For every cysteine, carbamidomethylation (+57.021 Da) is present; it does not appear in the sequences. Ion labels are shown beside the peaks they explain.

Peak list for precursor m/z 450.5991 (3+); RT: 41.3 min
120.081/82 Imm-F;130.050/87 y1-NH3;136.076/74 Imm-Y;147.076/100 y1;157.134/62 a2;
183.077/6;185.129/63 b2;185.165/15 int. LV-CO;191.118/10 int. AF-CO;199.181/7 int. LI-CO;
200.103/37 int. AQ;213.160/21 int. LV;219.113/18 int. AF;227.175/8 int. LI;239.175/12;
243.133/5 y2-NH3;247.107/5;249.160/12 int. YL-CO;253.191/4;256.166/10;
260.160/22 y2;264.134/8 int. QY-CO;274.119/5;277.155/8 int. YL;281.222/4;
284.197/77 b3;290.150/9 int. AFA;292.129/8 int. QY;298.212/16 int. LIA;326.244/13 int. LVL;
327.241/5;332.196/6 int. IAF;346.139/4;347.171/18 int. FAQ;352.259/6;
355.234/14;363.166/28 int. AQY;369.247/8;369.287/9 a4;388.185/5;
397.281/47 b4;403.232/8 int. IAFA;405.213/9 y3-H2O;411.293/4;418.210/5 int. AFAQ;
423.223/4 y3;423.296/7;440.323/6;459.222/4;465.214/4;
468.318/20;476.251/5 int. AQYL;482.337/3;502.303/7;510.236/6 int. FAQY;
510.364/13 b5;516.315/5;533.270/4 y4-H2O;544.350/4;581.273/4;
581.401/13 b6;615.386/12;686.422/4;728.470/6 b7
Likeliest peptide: ALVLIAFAQYLQ
Conf.: very high, 99%
Elemental formula: C66H104N14O16
Calculated monoisotopic mass: 1348.7755 Da
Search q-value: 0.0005
Protein: Albumin (ALB, P02768)
Protein positions: 45-56
Protein's organism: Homo sapiens
Observed mass: 1348.775 Da
Cleavage: one end was not made by the enzyme
Order not fixed by the main ion series: A1-L2, A8-Q9

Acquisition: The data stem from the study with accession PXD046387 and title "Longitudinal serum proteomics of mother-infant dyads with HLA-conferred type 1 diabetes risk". The biological source of the sample is Homo sapiens. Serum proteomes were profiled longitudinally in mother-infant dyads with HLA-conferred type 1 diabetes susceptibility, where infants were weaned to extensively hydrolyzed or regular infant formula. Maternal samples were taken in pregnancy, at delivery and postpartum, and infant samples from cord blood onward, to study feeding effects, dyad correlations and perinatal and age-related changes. Experimental condition: material: serum; clinical group: HLA-conferred type 1 diabetes risk; time: time of delivery. enzyme=trypsin. Instrument = Q Exactive HF; fragmentation = HCD.